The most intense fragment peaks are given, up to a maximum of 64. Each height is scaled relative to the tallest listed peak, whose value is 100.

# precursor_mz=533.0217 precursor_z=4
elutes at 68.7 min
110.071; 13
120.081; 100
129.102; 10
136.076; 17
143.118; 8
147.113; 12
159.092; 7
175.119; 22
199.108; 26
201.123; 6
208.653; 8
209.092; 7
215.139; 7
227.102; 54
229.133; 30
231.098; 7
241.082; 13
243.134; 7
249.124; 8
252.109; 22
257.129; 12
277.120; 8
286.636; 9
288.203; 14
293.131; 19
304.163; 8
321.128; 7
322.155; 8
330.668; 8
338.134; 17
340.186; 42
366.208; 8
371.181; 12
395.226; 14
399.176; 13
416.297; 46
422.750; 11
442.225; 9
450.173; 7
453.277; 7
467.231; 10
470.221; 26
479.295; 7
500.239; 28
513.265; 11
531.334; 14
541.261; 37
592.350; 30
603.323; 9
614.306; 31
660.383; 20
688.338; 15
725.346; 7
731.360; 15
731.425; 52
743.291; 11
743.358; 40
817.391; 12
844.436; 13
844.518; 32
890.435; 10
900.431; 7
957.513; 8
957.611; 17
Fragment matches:
  147.113 y1+
  416.297 y3+
  208.653 y3++
  531.334 y4+
  366.208 y6++
  422.750 y7++
  479.295 y8++
  395.226 y10+++
  252.109 b3+
  399.176 b4+
  470.221 b5+
  541.261 b6+
  129.102 y1-H2O+
  371.181 a4+
  442.225 a5+
  340.186 int(PEL)
  110.071 imm. H
  120.081 imm. F
Call: GGHFAAFEEPELLAQ(deam)DIRK (confidence 99%)
Modified residues: deamidation on Q15 | Calculated mass: 2128.0589 Da | Share of listed intensity explained: 36% | Bonds covered: 11 of 18 | Source protein: Epoxide hydrolase 1 (EPHX1, P07099) | Residues: 429-447 | Taxon: Homo sapiens | Precursor neutral mass: 2128.058 Da | Order not shown by the fragments: G1-H3, F7-E9, P10-E11, A14-Q15, I17-R18

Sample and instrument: Organism: Homo sapiens. Conditions of this sample: clinical group: histologically normal; time: adult; material: adrenal gland; extract: SDS-PAGE gel protein fractionation; method: gel fractionation, LTQ Orbitrap Elite; fraction: 15. Digestion of the proteins employed trypsin. Peptide fragmentation: HCD.